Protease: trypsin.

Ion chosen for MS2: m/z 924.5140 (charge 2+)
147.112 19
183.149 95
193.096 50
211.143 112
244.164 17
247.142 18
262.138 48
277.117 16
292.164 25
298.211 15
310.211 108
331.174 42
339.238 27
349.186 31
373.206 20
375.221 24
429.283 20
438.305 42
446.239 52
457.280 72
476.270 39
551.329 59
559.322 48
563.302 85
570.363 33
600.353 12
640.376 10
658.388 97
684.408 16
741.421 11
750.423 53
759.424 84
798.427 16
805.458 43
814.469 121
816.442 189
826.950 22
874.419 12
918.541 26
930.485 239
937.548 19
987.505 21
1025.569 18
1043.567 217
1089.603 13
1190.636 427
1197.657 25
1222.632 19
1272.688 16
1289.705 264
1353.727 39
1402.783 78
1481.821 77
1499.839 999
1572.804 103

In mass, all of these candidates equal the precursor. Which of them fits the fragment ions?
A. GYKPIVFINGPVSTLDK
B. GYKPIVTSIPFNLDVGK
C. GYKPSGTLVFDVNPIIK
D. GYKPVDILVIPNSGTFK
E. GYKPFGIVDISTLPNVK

The answer is A, GYKPIVFINGPVSTLDK. In terms of matched b and y ions, the counts are 22 for A, 12 for B, 8 for C, 7 for D and 9 for E.

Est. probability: 99%
Fragment ions: 1499.839 [y14], 1190.636 [y11], 1289.705 [y12], 930.485 [y9], 1043.567 [y10], 816.442 [y8], 814.469 [y15++], 211.143 [int PI], 310.211 [int PIV], 658.388 [b6], 183.149 [int PI-CO], 563.302 [y5], 759.424 [y7], 1402.783 [y13], 1481.821 [y14-H2O], 457.280 [int PIVF], 750.423 [y14++], 446.239 [b4], 193.096 [a2], 262.138 [y2], 559.322 [b5], 805.458 [b7], 331.174 [b3-H2O], 438.305 [int KPIV], 476.270 [y4], 570.363 [int PIVFI], 349.186 [b3], 339.238 [int KPI], 918.541 [b8], 292.164 [int YK], 375.221 [y3], 147.112 [y1], 247.142 [int VF], 1272.688 [y12-NH3], 798.427 [y8-H2O], 684.408 [int PIVFIN], 1089.603 [b10], 640.376 [b6-H2O]